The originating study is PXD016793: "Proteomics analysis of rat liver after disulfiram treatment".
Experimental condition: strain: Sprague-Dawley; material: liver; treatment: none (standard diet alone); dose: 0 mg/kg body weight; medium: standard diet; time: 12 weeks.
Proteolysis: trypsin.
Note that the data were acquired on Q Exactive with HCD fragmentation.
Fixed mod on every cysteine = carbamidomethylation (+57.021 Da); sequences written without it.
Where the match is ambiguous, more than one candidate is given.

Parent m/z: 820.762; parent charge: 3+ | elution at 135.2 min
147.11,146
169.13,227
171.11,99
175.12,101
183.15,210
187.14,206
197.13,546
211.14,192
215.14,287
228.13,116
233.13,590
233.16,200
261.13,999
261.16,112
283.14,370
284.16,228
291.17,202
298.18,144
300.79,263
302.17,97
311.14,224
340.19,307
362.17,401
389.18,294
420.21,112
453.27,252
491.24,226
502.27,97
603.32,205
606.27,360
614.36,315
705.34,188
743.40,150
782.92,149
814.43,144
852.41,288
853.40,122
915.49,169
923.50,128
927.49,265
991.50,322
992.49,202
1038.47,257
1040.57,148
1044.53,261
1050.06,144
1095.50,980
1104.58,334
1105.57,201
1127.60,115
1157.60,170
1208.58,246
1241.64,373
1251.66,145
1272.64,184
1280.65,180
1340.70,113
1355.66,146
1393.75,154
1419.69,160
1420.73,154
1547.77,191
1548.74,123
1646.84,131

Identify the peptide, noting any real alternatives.
M[+15.9949]LTPLELVQFDIETAEPVRDK, almost certain

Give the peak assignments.
147.11 [y1] | 614.36 [y5] | 743.40 [y6] | 915.49 [y8] | 1044.53 [y9] | 1157.60 [y10] | 1272.64 [y11] | 1419.69 [y12] | 1547.77 [y13] | 1050.06 [y18++] | 261.13 [b2] | 362.17 [b3] | 814.43 [b7] | 1646.84 [b14] | 197.13 [b2-CH4SO] | 298.18 [b3-CH4SO] | 233.13 [a2] | 340.19 [int. PLE] | 453.27 [int. PLEL]

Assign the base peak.
The peak at m/z 261.13 is the ion b2, which here means the first 2 residues (ML), charge 1+.

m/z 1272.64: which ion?
Ion y11 is the peak at m/z 1272.64: the last 11 residues (DIETAEPVRDK), charge 1+.

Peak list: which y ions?
y1, y5, y6, y8, y9, y10, y11, y12, y13 and y18.